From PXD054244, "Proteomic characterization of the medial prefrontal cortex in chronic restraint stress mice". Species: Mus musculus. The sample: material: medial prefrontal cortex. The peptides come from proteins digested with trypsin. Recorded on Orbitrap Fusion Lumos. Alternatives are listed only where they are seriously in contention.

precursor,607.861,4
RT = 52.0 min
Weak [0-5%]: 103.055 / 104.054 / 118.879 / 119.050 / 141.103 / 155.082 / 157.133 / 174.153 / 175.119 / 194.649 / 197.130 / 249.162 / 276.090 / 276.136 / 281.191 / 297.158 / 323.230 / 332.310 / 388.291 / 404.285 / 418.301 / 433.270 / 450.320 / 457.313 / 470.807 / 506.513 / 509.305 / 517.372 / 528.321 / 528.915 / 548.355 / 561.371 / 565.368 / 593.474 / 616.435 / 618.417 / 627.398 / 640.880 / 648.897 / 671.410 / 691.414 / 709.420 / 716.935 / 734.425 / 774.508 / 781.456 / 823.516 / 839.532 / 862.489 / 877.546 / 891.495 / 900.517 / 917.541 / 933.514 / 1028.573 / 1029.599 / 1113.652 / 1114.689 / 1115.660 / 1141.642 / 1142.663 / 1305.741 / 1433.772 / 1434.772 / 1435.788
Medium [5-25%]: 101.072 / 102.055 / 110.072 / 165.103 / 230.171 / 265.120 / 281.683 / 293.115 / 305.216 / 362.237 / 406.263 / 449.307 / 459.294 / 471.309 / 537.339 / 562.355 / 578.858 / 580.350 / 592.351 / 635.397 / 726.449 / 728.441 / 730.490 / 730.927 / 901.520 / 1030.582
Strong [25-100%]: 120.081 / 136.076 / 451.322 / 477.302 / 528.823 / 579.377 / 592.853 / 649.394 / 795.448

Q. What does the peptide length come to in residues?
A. The peptide has 12 residues.

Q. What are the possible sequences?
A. [+304.2071]-GFK[+304.2071]DQIYEIFQK[+304.2071] [0.99]

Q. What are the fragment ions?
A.
imm(Q): 101.072
imm(E): 102.055
imm(F): 120.081
imm(Y): 136.076
int. YE-CO: 265.120
int. FQ: 276.136
y(2)-NH3 2+: 281.683
int. YE: 293.115
tag ion: 305.216
b(1): 362.237
y(1): 451.322
b(3) 2+: 471.309
b(2): 509.305
b(4) 2+: 528.823
y(2)-H2O: 561.371
y(2)-NH3: 562.355
y(2): 579.377
b(5) 2+: 592.853
b(6)-NH3 2+: 640.880
b(6) 2+: 649.394
y(3)-NH3: 709.420
y(3): 726.449
b(7) 2+: 730.927
b(8) 2+: 795.448
y(4): 839.532

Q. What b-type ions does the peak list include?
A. b1, b2, b3, b4, b5, b6, b7 and b8.